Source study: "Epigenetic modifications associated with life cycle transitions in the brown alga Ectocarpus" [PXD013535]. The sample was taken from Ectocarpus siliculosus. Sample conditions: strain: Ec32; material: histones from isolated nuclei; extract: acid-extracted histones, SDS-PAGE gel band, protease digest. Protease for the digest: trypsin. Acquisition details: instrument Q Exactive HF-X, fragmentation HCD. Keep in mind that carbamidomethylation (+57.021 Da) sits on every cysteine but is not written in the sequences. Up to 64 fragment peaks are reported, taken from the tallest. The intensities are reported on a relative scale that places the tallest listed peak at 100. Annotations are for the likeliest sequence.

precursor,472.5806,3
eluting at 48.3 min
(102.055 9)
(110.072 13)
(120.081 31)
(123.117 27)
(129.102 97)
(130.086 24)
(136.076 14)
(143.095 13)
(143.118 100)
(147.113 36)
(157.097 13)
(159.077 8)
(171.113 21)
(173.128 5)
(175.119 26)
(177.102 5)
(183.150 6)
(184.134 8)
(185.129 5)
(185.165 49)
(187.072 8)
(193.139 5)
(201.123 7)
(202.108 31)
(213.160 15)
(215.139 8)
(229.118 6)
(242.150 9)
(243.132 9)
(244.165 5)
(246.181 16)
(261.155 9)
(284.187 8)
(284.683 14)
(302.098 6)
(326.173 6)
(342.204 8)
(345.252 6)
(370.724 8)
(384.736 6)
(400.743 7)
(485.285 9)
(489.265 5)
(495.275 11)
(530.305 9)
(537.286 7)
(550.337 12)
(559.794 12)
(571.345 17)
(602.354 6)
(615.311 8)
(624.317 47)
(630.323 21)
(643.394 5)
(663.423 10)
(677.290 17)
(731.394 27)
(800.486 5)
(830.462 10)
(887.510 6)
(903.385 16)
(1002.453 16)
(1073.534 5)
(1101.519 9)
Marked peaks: y1 at 175.12, y4 at 550.34, y5 at 663.42, y6^2 at 400.74, y7 at 887.51, y9^2 at 537.29, y11^2 at 630.32, b2 at 157.10, a2 at 129.10, GED internal at 302.10, imm E at 102.06, imm H at 110.07, imm Y at 136.08
Peptide candidates:
#1 GVGEDASHIYLVR, firm
Theoretical neutral mass: 1414.7205 Da; Precursor mass error: -0.4 ppm; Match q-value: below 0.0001; Source protein: PH domain-containing protein (Esi_0315_0008, D7FWV3); Taxon: Ectocarpus siliculosus